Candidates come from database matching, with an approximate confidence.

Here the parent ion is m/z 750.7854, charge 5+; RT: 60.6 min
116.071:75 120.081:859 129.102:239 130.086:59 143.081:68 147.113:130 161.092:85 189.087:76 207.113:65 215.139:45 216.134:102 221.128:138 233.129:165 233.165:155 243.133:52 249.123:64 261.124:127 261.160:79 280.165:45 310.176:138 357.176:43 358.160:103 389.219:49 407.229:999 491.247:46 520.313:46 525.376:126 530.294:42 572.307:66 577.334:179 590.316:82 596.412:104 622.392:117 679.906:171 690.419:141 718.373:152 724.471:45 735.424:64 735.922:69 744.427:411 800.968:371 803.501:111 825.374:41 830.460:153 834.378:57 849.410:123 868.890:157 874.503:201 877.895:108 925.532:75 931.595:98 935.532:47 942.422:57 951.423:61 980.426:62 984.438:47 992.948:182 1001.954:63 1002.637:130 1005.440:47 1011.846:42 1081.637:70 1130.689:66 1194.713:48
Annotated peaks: 147.113 y1; 310.176 y2; 407.229 y3; 520.313 y4; 577.334 y5; 690.419 y6; 803.501 y7; 931.595 y8; 1002.637 y9; 1130.689 y10; 622.392 y11 2+; 679.906 y12 2+; 744.427 y13 2+; 800.968 y14 2+; 874.503 y15 2+; 189.087 b2; 491.247 b5; 590.316 b6; 718.373 b7; 849.410 b8; 834.378 b15 2+; 877.895 b16 2+; 951.423 b17 2+; 1001.954 b18 2+; 129.102 y1-H2O; 130.086 y1-NH3; 389.219 y3-H2O; 735.424 y13-H2O 2+; 572.307 b6-H2O; 825.374 b15-H2O 2+; 868.890 b16-H2O 2+; 942.422 b17-H2O 2+; 992.948 b18-H2O 2+; 161.092 a2; 215.139 int(LE-CO); 216.134 int(SK); 221.128 int(FT-CO); 233.129 int(PY-CO); 233.165 int(FL-CO); 243.133 int(LE); 249.123 int(FT); 261.124 int(PY); 261.160 int(FL); 357.176 int(DLQ); 358.160 int(LED); 120.081 Imm-F; 735.922 y13-H2O 2+ M+1
Possible sequences:
* STSKSVQMMTQSHSFSFTFLEDLQAKILGIPYK (confident)
Chemical formula: C169H265N41O51S2
Calculated mass: 3748.8845 Da
Mass error: +1.6 ppm
Share of listed intensity explained: 86%
Order taken from the database: S1-T2, S3-S5, M9-F15

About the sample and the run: Sample: Homo sapiens. Proteolytic enzyme: trypsin. The fragments were produced by HCD.